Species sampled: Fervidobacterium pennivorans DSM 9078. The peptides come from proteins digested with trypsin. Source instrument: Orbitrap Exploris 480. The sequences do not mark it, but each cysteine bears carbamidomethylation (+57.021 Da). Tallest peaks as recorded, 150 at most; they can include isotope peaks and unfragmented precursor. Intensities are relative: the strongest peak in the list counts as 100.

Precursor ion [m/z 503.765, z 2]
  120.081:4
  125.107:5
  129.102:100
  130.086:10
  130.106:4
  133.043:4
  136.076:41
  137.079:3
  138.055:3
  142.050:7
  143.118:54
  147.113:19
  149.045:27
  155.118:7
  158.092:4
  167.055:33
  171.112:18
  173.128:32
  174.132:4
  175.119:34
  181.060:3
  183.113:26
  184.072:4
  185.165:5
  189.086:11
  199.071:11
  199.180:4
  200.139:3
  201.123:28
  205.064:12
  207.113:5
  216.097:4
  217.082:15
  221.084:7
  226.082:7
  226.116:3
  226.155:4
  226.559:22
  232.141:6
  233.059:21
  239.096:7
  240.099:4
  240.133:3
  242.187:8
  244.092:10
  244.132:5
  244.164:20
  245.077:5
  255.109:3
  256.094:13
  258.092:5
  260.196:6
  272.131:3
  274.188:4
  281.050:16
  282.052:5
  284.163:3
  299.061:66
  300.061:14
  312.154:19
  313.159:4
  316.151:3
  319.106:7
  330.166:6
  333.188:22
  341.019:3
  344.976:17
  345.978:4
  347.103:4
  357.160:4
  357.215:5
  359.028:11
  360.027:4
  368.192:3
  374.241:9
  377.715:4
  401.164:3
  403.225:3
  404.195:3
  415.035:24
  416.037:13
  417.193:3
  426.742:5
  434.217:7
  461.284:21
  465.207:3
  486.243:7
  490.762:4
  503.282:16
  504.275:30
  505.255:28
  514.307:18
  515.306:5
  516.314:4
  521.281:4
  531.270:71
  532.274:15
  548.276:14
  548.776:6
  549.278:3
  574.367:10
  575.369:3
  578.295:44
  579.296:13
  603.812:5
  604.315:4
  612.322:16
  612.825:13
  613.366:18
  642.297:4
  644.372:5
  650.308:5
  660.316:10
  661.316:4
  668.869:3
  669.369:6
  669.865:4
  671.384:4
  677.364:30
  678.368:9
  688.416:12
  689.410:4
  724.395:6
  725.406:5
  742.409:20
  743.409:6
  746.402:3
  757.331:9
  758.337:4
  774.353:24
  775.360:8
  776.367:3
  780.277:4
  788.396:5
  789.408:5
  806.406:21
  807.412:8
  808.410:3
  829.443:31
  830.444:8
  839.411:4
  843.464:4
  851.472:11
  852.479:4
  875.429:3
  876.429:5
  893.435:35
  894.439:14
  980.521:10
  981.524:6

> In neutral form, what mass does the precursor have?
Take the m/z, subtract 1.00728, multiply what remains by 2, and you get 1005.515 Da.

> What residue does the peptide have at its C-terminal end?
Lysine, written K.

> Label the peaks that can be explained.
147.113 is y(1); 260.196 is y(2); 374.241 is y(3); 521.281 is y(4); 578.295 is y(5); 677.364 is y(6); 806.406 is y(7); 893.435 is y(8); 201.123 is b(2); 330.166 is b(3); 129.102 is y(1)-H2O; 130.086 is y(1)-NH3; 242.187 is y(2)-H2O; 357.215 is y(3)-NH3; 613.366 is y(6)-CH4SO; 742.409 is y(7)-CH4SO; 788.396 is y(7)-H2O; 829.443 is y(8)-CH4SO; 875.429 is y(8)-H2O; 183.113 is b(2)-H2O; 312.154 is b(3)-H2O; 173.128 is a(2); 316.151 is internal-SEV; 319.106 is internal-GM[Oxidation]N; 130.106 is y(1)-H2O 13C; 174.132 is a(2) 13C; 313.159 is b(3)-H2O 13C; 579.296 is y(5) 13C; 678.368 is y(6) 13C; 743.409 is y(7)-CH4SO 13C; 807.412 is y(7) 13C; 808.410 is y(7) 13C2; 830.444 is y(8)-CH4SO 13C; 894.439 is y(8) 13C

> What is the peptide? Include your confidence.
1. LSEVGM[Oxidation]NLK, 99%
Looks chimeric with: AVLKDEYNLKTGR (3+), giving 171.112 is b(2); 175.119 is y(1); 232.141 is y(2); 333.188 is y(3); 461.284 is y(4); 574.367 is y(5); 851.472 is y(7); 980.521 is y(8)